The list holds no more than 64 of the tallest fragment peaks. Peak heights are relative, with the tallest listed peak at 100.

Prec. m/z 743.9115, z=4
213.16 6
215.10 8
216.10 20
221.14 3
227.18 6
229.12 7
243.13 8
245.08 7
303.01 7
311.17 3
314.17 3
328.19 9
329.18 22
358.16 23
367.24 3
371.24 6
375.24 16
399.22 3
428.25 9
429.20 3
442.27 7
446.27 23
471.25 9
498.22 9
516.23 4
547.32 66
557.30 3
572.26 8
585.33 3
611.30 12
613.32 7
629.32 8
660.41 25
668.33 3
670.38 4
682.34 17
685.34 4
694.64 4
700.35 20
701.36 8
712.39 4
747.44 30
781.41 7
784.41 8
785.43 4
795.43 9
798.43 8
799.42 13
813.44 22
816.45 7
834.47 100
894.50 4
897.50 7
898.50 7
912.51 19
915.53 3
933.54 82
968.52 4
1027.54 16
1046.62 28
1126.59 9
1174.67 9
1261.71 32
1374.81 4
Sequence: (+42.01)-DIERPTYTNLNRLIGQIVSSITASLR
Chance of being right: 0.90
Mods: acetylation on the N-terminus
Monoisotopic mass: 2971.6091 Da
Intensity explained: 55%
Bond coverage: 9 of 25
Assignments: 213.16 is internal IV, 216.10 is internal TN, 227.18 is internal LI, 243.13 is a2, 311.17 is internal TNL-H2O, 329.18 is internal TNL, 375.24 is y3, 428.25 is internal QIVS, 446.27 is y4, 547.32 is y5, 660.41 is y6, 747.44 is y7, 816.45 is y8-H2O, 834.47 is y8, 915.53 is y9-H2O, 933.54 is y9, 1046.62 is y10, 1174.67 is y11

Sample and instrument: Sample source (organism): Homo sapiens. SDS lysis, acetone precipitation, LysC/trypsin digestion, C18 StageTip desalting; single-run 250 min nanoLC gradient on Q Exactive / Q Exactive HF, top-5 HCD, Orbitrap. Sample conditions: material: high-grade serous ovarian tumour tissue; clinical group: high-grade serous ovarian cancer. Peptides were fragmented with HCD.